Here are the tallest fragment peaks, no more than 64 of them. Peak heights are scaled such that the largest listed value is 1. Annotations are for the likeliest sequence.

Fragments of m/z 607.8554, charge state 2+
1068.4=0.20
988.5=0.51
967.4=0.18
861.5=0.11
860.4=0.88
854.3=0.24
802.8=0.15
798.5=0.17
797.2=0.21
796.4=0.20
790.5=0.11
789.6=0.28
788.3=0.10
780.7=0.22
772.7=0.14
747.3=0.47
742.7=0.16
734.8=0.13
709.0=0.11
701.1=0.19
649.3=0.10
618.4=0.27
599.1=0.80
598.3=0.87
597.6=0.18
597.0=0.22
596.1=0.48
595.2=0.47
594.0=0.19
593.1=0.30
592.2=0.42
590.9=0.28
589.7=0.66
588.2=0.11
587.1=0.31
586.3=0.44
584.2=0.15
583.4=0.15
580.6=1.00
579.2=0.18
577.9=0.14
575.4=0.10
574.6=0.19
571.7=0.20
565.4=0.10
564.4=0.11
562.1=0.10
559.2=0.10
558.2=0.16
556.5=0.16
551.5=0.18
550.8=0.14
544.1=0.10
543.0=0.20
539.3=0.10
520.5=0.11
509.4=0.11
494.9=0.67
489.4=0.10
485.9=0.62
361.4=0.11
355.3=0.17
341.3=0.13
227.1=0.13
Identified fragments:
| m/z | ion |
|---|---|
| 227.1 | b2 |
| 355.3 | b3 |
| 489.4 | y4 |
| 494.9 | y8++ |
| 551.5 | y9++ |
| 579.2 | b5-H2O |
| 618.4 | y5 |
| 747.3 | y6 |
| 854.3 | b7 |
| 860.4 | y7 |
| 861.5 | y7 iso1 |
| 967.4 | b8 |
| 988.5 | y8 |
| 1068.4 | b9 |
Top candidate: ILQIEEQLTK
ID confidence: 99%
Precursor error: +3.7 ppm
Share of listed intensity explained: 26%
Bonds covered: 9 of 9
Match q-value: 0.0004
Neutral mass: 1213.696 Da
Residues the ladder does not order: none

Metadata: The study covers Bathymodiolus thermophilus and Bathymodiolus azoricus. Sample details: material: gill tissue. For digestion, trypsin was used. The fragment scans are low resolution (about ±0.5 m/z).